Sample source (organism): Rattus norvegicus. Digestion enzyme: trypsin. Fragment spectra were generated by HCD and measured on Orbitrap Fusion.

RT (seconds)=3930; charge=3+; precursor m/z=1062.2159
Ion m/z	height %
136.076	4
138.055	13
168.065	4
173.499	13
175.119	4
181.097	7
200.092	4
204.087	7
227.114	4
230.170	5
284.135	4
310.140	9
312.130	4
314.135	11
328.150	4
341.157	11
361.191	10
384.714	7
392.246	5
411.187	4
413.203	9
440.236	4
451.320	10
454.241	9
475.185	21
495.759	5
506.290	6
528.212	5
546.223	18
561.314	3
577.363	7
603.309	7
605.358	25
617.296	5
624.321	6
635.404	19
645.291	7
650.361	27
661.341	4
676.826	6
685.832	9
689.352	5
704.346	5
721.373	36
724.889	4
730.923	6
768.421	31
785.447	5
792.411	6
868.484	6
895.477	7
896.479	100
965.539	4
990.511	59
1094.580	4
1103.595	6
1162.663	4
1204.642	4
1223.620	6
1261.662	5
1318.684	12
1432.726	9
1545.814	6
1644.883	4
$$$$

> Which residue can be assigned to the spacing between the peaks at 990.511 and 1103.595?
For a gap of 113.084, the match is leucine or isoleucine (L/I), with residue mass 113.084.

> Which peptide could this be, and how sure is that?
(tmtpro)-SNVYQPTEM(ox)AVVLNGGTIPTAPPSHAGR (confident)

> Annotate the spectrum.
896.48 -> b5+, 990.51 -> y10+, 721.37 -> y7+, 768.42 -> b4+, 605.36 -> b3+, 475.19 -> int(PTEM(ox)), 546.22 -> int(PTEM(ox)A), 1318.68 -> y14+, 361.19 -> y7++, 1432.73 -> y15+, 310.14 -> int(PTE-H2O), 645.29 -> int(PTEM(ox)AV), 577.36 -> a3+, 1545.81 -> y16+, 506.29 -> b2+, 1223.62 -> b8+, 868.48 -> a5+, 792.41 -> y8+, 1103.60 -> y11+, 624.32 -> y6+, 1261.66 -> y13+, 495.76 -> y10++, 392.25 -> b1+, 704.35 -> y7-NH3+, 328.15 -> int(PTE), 136.08 -> immonium Y, 175.12 -> y1+, 1094.58 -> b7+, 1204.64 -> y12+, 440.24 -> y4+, 1644.88 -> y17+

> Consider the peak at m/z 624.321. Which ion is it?
Identity of m/z 624.321: y6+ - the last 6 residues (PSHAGR), charge 1+.

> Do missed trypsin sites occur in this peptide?
None.